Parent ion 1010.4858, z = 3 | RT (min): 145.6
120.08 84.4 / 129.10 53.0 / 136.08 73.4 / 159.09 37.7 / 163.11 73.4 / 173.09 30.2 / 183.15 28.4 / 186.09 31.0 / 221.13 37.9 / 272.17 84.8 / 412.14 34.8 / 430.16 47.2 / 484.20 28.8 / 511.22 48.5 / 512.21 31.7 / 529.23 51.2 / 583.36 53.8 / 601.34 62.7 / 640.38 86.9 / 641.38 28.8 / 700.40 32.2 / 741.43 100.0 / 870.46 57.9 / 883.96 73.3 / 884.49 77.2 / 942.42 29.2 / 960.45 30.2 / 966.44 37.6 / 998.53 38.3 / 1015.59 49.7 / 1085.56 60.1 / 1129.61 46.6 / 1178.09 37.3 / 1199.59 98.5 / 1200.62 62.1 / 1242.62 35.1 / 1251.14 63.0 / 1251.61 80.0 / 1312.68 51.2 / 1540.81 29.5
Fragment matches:
272.17 → y(2) +PR
583.36 → y(5) +PTL
640.38 → y(6) +G
741.43 → y(7) +T
870.46 → y(8) +E
998.53 → y(9) +Q
1085.56 → y(10) +S
1199.59 → y(11) +N
1312.68 → y(12) +L
1540.81 → y(14) +EV
430.16 → b(4)
529.23 → b(5) +V
412.14 → b(4)-H2O
511.22 → b(5)-H2O
512.21 → b(5)-NH3
186.09 → internal-AN
120.08 → Imm-F
Best match: EDANVFASAMMHALEVLNSQETGPTLPR isolated at M+1 (0.80)
Precursor neutral mass: 3028.436 Da (M+1 peak)

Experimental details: The sample material stems from Homo sapiens. Experimental condition: strain: HEK293T; material: cells; genotype: 3x-FLAG empty vector; treatment: anti-FLAG pull-down; extract: anti-FLAG immunoprecipitation. The proteins underwent trypsin digestion. MS instrument: Orbitrap Fusion | fragmentation: HCD.